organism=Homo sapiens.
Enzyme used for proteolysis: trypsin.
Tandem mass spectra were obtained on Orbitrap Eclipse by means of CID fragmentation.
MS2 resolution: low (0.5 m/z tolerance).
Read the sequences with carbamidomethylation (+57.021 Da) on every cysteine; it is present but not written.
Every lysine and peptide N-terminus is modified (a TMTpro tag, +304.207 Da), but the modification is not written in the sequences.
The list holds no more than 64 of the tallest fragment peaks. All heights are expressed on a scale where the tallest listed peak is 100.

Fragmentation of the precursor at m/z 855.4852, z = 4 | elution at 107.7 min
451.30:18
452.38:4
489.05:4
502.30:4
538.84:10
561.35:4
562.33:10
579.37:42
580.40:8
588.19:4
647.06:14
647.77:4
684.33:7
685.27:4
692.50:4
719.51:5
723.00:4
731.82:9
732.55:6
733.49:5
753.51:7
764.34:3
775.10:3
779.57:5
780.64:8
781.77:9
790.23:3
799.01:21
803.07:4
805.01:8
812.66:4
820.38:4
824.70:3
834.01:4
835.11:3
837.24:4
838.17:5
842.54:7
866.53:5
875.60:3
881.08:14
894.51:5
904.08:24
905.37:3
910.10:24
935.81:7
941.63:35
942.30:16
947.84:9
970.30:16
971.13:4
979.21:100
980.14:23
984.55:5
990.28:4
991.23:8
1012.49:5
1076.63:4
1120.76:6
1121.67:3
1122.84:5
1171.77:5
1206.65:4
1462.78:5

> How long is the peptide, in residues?
The peptide has 22 residues.

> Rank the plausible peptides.
- DTLVMLVVDM(+15.99)SKPWTALDSLQK	0.98

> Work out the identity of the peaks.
{"b12++": 979.21, "y2": 579.37, "y1": 451.30, "b12-H2O++": 970.30, "y2-NH3": 562.33, "b7++": 538.84, "y11++": 947.84, "y10++": 731.82, "y15+++": 781.77, "y2 isotope": 580.40, "b14++": 1120.76, "y4": 779.57, "y10": 1462.78, "y5": 894.51, "y14++": 1122.84, "y1 isotope": 452.38, "y2-H2O": 561.35, "y3": 692.50, "b16++": 1206.65, "b7": 1076.63}

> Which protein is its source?
Cytoplasmic dynein 1 light intermediate chain 1 (DYNC1LI1, Q9Y6G9), residues 143 to 164.